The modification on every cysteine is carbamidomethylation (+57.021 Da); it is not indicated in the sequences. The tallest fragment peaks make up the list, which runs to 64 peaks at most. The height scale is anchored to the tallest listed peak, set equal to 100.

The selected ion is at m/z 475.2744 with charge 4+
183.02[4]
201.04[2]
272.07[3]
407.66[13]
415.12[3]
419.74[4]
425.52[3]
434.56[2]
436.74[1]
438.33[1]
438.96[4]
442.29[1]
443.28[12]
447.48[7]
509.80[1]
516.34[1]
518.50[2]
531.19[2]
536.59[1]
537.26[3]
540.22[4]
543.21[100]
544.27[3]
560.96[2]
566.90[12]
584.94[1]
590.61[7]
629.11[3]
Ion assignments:
y(13)²⁺ 629.11
y(14)³⁺ 443.28
y(17)³⁺ 543.21
y(18)³⁺ 566.90
b(3) 272.07
b(12)²⁺ 540.22
b(2)-H2O 183.02
Candidates, best first:
1. [Acetyl]-SAAPTTAPVAAVSKKGKKSG (90%)
PTMs: acetylation on the N-terminus; Precursor mass error: +2.7 ppm; Share of listed intensity explained: 68%; Bond coverage: 5 of 19; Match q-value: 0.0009; Protein: Large ribosomal subunit protein eL30B (rpl3002, Q9UTP0); Location: 2-21; Observed mass: 1897.068 Da; Order not shown by the fragments: S1-A2, P4-T6, P8-V12, S13-G20

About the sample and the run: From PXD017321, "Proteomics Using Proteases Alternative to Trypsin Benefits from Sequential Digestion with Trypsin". This one is from Schizosaccharomyces pombe OY26. Experimental condition: strain: oy26; material: whole cell lysate; extract: in-gel digest with AspN. enzyme=Asp-N. Spectra from LTQ Orbitrap Elite, fragmentation method CID. Fragment tolerance: 0.5 m/z.